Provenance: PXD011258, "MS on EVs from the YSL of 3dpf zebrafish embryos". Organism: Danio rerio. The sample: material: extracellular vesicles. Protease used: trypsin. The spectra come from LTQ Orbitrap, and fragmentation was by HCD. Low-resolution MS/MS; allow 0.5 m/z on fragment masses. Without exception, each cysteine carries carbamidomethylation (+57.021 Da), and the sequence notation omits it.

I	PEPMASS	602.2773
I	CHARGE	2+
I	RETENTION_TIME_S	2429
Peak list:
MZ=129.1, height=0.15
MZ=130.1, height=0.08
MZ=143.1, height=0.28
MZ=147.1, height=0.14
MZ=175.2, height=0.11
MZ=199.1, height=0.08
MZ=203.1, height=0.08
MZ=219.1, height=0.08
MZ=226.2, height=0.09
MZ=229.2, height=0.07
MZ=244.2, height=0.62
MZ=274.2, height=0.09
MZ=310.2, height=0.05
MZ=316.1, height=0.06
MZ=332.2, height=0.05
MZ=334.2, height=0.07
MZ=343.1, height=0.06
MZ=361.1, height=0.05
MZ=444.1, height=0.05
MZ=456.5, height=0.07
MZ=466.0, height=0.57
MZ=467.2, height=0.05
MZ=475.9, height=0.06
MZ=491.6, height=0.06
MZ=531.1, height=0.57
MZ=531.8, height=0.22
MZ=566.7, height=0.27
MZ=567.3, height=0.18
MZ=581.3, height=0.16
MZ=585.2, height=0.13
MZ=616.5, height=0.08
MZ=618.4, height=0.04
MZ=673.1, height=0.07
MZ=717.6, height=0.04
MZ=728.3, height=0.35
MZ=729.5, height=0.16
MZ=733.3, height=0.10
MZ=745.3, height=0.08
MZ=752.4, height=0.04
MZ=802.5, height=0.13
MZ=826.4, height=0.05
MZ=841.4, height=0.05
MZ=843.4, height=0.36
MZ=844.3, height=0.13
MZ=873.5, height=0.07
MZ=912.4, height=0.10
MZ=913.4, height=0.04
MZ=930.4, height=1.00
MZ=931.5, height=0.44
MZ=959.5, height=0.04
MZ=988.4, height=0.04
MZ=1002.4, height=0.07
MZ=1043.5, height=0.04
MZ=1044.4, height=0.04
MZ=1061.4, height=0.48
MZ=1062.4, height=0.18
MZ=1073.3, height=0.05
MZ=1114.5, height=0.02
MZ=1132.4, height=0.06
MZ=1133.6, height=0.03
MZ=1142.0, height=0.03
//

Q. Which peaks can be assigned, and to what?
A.
y_1 +K 147.1
y_2 +Y 310.2
y_4 +DR 581.3
y_5 +F 728.3
y_6 +D 843.4
y_7 +S 930.4
y_7(2+) 466.0
y_8 +M 1061.4
y_8(2+) 531.1
y_9 +A 1132.4
y_9(2+) 566.7
b_2 +AA 143.1
b_3 +M 274.2
b_4 +S 361.1
y_1-H2O 129.1
y_6-NH3 826.4
y_7-H2O 912.4
y_8-H2O 1043.5
y_8-NH3 1044.4
y_9-H2O 1114.5
b_4-H2O 343.1
y_5 13C 729.5
y_6 13C 844.3
y_7 13C 931.5
y_8 13C 1062.4

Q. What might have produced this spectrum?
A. AAMSDFDRYK
Estimated probability: 0.99
Other candidates: none

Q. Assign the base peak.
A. The peak at m/z 930.4 is the ion y_7, which here means the last 7 residues (SDFDRYK), charge 1+.

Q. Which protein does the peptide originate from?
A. Large ribosomal subunit protein eL14 (rpl14, Q6DRN7), residues 102 to 111.

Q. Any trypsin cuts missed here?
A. The sequence shows 1: after R8.

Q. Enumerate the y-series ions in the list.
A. y1, y2, y4, y5, y6, y7, y8 and y9.